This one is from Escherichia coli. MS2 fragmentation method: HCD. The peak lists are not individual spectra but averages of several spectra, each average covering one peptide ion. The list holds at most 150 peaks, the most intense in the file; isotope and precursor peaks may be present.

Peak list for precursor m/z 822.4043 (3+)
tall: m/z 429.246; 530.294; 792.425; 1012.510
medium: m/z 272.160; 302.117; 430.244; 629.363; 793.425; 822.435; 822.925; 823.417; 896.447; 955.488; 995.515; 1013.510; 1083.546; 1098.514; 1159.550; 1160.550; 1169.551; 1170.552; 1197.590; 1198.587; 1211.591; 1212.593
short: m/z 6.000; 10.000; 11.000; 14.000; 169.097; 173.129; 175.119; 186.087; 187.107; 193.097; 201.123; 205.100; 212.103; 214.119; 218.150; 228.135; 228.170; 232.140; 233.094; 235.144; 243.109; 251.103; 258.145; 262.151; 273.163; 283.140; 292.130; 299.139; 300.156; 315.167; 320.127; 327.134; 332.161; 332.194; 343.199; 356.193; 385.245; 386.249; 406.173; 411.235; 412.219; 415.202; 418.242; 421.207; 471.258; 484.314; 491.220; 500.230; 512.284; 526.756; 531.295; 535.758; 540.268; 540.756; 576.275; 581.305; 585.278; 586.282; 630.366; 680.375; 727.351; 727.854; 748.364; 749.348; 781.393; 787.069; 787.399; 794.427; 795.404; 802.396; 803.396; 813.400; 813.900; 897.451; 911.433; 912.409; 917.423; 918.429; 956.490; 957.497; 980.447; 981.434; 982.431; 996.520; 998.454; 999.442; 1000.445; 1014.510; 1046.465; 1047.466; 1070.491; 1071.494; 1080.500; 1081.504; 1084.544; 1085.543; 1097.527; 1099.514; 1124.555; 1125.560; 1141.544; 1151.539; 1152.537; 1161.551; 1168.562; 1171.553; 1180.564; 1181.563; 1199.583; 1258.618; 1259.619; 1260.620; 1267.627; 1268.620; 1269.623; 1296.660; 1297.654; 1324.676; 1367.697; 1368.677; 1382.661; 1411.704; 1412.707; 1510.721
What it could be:
1. VKDQN[Deamidated]YYSVAVNAGYYVTPNAK (0.99)
Modifications: deamidation on N5; Molecular formula: C112H165N27O36; Calculated mass: 2464.1911 Da; Matched intensity: 59%; From protein: Protease 7 (ompT, P09169); Position in protein: 245-266; Order taken from the database: V1-K2, N5-Y6, A21-K22
Annotated peaks:
SV-H2O internal: 169.097
NA internal: 186.087
SV internal: 187.107
y2-NH3: 201.123
PN internal: 212.103
VN internal: 214.119
y2: 218.150
b2: 228.170
YS-H2O internal: 233.094
NAG internal: 243.109
YS internal: 251.103
SVA internal: 258.145
PNA internal: 283.140
AGY internal: 292.130
YY-CO internal: 299.139
y3-NH3: 315.167
YY internal: 327.134
y3: 332.194
b3: 343.199
AVNA internal: 356.193
NAGY internal: 406.173
y4-H2O: 411.235
y4-NH3: 412.219
YSVA internal: 421.207
y4: 429.246
y4 13C: 430.244
b4: 471.258
b8-H2O++: 491.220
b8++: 500.230
y5-H2O: 512.284
y5: 530.294
y5 13C: 531.295
b9-H2O++: 540.756
b10-H2O++: 576.275
b10++: 585.278
y6: 629.363
y6 13C: 630.366
b13++: 727.351
b13++ 13C: 727.854
b6: 749.348
y7: 792.425
y7 13C: 793.425
y7 13C2: 794.427
b7: 912.409
y8: 955.488
y8 13C: 956.490
y8 13C2: 957.497
b8-H2O: 981.434
b8-H2O 13C: 982.431
b8: 999.442
b8 13C: 1000.445
y9: 1012.510
y9 13C: 1013.510
y9 13C2: 1014.510
b9-H2O: 1080.500
b9-H2O 13C: 1081.504
y10: 1083.546
y10 13C: 1084.544
y10 13C2: 1085.543
b9: 1098.514
b9 13C: 1099.514
a10: 1141.544
b10-H2O: 1151.539
b10-H2O 13C: 1152.537
b10: 1169.551
b10 13C: 1170.552
b10 13C2: 1171.553
y11-NH3: 1180.564
y11-NH3 13C: 1181.563
y11: 1197.590
y11 13C: 1198.587
y11 13C2: 1199.583
b11: 1268.620
b11 13C: 1269.623
y12: 1296.660
y12 13C: 1297.654
y13: 1367.697
b12: 1382.661
b14: 1510.721